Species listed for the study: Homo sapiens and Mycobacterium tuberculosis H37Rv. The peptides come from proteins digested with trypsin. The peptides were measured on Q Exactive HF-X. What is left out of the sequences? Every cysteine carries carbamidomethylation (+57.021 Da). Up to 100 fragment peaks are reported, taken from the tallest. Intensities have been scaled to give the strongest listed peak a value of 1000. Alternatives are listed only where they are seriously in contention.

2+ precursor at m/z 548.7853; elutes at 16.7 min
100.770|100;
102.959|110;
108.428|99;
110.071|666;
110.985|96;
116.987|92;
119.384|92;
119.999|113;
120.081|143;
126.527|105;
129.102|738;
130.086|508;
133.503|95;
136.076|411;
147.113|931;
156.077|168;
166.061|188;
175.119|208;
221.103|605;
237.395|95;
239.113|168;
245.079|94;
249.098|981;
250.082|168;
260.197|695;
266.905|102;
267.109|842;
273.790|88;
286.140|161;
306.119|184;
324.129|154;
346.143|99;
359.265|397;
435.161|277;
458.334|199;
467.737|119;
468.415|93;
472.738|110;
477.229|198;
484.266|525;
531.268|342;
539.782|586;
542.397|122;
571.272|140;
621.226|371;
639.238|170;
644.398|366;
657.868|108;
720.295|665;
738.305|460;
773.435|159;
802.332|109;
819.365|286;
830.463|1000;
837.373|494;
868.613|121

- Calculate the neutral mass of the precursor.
  1095.556 Da, i.e. (m/z − 1.00728) × 2.

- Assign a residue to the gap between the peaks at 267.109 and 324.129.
  Spacing 57.020 -> glycine (G), residue mass 57.021.

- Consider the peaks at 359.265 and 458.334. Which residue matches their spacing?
  The gap equals 99.069 and corresponds to valine (V), which has a residue mass of 99.068.

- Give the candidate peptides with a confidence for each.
  EHGEGEVVIK
Probability correct: 99%

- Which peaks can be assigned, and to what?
  Imm-H 110.071, y1-H2O 129.102, y1-NH3 130.086, y1 147.113, a2 239.113, b2-H2O 249.098, y2 260.197, b2 267.109, int(GEV) 286.140, b3-H2O 306.119, b3 324.129, y3 359.265, b4-H2O 435.161, y4 458.334, y9++ 484.266, parent-H2O++ 539.782, b6-H2O 621.226, b6 639.238, y6 644.398, b7-H2O 720.295, b7 738.305, y7 773.435, b8-H2O 819.365, y8 830.463, b8 837.373